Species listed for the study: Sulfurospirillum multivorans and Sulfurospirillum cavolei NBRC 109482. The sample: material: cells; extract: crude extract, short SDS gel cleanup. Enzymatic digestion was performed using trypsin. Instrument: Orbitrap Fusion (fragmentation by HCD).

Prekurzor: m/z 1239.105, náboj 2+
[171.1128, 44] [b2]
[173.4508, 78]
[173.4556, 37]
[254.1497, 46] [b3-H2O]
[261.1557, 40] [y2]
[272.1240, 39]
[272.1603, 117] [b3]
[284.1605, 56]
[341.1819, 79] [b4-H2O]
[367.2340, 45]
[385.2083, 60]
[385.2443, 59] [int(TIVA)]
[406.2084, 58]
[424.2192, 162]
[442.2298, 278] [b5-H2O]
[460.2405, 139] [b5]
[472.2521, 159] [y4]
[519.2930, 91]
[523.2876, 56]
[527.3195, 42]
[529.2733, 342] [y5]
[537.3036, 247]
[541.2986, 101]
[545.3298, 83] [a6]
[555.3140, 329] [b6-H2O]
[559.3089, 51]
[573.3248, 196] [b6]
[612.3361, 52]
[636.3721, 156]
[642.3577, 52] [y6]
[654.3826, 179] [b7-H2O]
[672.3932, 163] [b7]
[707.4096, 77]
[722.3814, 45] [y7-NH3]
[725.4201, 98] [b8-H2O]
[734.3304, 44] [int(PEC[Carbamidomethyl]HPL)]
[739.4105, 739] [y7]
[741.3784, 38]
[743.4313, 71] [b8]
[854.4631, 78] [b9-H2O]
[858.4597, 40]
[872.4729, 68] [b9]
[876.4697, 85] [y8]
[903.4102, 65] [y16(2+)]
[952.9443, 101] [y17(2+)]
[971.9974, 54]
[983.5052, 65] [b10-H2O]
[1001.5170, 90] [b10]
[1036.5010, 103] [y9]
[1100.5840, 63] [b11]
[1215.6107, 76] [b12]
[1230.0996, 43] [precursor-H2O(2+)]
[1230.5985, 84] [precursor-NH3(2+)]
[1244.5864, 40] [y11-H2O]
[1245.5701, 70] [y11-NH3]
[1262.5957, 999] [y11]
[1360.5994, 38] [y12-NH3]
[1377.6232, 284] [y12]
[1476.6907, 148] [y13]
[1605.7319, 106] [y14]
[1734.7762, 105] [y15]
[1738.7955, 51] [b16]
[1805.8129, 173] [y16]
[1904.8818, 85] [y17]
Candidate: GLTSTIVAEEVDPEC[Carbamidomethyl]HPLGPNNK 99%
Modifications: carbamidomethylation on C15; Formula: C105H169N29O38S; Explained intensity: 80%; Cleavages seen: 17 of 22; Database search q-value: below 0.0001; Source protein: Aldehyde ferredoxin oxidoreductase (aor, A0AA86AMM1)